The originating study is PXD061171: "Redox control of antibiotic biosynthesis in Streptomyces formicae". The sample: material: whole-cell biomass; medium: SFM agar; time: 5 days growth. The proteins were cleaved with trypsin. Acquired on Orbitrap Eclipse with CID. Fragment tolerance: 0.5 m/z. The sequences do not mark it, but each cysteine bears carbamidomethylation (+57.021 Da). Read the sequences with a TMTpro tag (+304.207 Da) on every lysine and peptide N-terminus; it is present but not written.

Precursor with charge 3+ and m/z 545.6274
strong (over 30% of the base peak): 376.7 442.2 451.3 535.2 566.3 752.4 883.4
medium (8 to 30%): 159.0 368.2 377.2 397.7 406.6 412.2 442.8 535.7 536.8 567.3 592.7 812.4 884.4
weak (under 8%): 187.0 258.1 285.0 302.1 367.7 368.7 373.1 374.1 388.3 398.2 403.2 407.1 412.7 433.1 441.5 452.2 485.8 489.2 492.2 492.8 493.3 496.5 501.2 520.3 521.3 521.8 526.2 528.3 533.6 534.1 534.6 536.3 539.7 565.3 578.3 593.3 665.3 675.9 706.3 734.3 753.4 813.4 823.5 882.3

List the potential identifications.
SGESFAWDK (confidence 99%)

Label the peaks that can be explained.
159.0  imm. W
376.7  y3++
397.7  b5-H2O++
406.6  b5++
412.2  y4++
442.2  b6++
451.3  y1
452.2  y1 iso1
485.8  y5++
535.2  b7++
566.3  y2
567.3  y2 iso1
578.3  b3
592.7  b8++
665.3  b4
752.4  y3
753.4  y3 iso1
812.4  b5
813.4  b5 iso1
823.5  y4
883.4  b6
884.4  b6 iso1

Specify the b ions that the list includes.
b3, b4, b5, b6, b7 and b8.

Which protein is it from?
Alpha-1,2-mannosidase (KY5_6162c, A0A291QH95), residues 1233 to 1241.